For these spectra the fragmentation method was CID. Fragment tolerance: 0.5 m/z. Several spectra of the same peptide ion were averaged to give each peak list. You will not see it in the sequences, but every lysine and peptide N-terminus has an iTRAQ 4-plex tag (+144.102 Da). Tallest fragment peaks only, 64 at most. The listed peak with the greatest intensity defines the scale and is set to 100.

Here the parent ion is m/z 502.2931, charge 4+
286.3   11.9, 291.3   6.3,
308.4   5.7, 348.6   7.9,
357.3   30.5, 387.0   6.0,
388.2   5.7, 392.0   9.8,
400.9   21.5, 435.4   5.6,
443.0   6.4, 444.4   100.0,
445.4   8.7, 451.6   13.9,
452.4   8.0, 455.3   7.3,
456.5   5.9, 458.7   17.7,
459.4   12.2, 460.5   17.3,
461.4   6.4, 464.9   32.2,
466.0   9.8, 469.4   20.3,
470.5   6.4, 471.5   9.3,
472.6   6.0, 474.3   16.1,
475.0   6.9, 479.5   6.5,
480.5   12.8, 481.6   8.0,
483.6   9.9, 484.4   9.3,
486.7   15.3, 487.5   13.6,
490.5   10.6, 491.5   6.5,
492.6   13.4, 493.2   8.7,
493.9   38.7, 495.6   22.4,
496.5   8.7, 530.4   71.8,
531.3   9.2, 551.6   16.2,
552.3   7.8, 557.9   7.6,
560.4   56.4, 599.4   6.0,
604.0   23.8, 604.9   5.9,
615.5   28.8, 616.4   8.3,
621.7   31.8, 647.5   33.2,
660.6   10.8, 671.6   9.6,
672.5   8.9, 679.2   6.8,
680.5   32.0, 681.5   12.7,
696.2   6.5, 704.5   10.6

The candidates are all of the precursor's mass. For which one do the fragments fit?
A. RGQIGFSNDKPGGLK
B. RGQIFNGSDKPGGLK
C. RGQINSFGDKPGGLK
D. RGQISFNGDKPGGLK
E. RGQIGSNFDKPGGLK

(C)
b and y ion matches: 14 for A, 14 for B, 19 for C, 17 for D and 13 for E.

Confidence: 0.99
Ions assigned:
  291.3 y1
  615.5 y5
  444.4 y6(2+)
  530.4 y8(2+)
  604.0 y9(2+)
  647.5 y10(2+)
  704.5 y11(2+)
  599.4 b4
  357.3 b5(2+)
  400.9 b6(2+)
  474.3 b7(2+)
  560.4 b9(2+)
  464.9 b10(3+)
  493.9 b8-H2O(2+)
  616.4 y5 isotope